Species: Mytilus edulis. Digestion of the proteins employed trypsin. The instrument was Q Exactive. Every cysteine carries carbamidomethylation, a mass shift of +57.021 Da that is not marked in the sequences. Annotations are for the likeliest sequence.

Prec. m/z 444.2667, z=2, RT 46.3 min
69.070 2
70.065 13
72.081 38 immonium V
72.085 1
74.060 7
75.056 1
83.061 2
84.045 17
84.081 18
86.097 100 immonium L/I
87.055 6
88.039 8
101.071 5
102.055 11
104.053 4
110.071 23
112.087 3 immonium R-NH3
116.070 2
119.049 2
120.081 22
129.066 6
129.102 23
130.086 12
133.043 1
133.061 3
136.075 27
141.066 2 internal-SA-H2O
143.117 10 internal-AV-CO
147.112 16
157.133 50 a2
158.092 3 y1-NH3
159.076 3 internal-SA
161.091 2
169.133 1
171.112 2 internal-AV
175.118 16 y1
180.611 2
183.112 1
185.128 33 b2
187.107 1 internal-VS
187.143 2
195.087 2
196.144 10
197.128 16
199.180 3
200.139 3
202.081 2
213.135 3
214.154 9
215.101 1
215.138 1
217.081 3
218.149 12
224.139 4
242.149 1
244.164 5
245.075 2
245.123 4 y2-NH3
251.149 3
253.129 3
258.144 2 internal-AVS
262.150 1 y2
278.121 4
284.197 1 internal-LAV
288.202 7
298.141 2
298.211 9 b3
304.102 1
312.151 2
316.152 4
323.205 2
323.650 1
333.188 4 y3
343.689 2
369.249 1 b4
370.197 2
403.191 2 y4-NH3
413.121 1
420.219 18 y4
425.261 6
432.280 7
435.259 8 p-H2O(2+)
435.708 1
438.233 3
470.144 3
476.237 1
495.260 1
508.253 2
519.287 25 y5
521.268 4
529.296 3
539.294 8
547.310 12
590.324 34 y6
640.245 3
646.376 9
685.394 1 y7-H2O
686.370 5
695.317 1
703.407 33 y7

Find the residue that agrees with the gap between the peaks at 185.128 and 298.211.
It works out to 113.083, which fits leucine or isoleucine (L/I) (residue mass 113.084).

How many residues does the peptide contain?
9 residues in total.

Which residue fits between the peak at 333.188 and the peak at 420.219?
The peaks are 87.031 apart, matching serine (S) with residue mass 87.032.

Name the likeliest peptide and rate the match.
AILAVSASR
Assignment confidence: very high

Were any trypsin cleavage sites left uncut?
The peptide contains none.

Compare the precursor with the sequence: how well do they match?
Using the theoretical m/z of 444.2691, one obtains an error of -5.4 ppm.

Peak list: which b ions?
b2, b3 and b4.